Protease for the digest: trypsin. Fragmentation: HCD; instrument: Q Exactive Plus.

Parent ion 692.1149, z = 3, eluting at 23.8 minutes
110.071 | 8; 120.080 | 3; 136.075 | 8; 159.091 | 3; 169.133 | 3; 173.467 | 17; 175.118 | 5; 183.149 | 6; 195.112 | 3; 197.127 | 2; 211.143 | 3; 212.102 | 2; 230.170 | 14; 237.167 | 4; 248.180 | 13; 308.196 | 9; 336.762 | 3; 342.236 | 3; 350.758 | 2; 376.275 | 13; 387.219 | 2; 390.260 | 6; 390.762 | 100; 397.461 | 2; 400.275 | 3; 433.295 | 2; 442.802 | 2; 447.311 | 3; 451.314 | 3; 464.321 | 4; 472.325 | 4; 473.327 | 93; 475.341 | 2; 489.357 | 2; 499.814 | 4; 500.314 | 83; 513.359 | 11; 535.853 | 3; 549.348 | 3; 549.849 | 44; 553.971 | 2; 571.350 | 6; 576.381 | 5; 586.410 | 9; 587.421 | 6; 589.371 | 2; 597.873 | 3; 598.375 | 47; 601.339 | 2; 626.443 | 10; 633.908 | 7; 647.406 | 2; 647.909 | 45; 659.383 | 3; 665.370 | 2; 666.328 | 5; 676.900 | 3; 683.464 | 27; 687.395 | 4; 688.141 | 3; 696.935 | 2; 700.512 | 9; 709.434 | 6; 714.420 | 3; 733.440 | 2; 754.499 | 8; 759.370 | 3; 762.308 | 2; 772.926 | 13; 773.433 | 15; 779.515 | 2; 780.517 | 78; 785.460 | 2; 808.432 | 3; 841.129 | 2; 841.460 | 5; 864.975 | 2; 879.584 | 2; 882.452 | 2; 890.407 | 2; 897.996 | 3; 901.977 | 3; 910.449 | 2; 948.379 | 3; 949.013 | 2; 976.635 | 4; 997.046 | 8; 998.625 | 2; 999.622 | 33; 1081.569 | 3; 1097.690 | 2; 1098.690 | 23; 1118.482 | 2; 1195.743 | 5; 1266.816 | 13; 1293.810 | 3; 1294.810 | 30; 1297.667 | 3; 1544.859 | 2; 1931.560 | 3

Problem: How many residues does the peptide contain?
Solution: Its length is 13 residues.

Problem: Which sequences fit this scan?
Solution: [+229.1629]-K[+229.1629]LPSDVPVPPIPK[+229.1629]
Assignment confidence: very high

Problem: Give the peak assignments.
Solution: int(VP-CO) = 169.133; int(LP-CO) = 183.149; int(PP) = 195.112; int(VP) = 197.127; int(LP) = 211.143; cleaved tag = 230.170; y2 2+ = 237.167; int(PPI) = 308.196; y4 2+ = 342.236; b2 2+ = 350.758; y1 = 376.275; y5 2+ = 390.762; b4 2+ = 442.802; y2 = 473.327; b5 2+ = 500.314; b6 2+ = 549.849; y3 = 586.410; b1 = 587.421; b7-H2O 2+ = 589.371; b7 2+ = 598.375; b8 2+ = 647.909; y4 = 683.464; b2 = 700.512; y5 = 780.517; y6 = 879.584; y7 = 976.635; b5 = 999.622; b6 = 1098.690; b7 = 1195.743; a8 = 1266.816; b8 = 1294.810

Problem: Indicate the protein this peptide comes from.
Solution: Uncharacterized protein (CTHT_0010220, G0S0J3, Chaetomium thermophilum), residues 117 to 129.

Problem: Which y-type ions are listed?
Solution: y1, y2, y3, y4, y5, y6 and y7.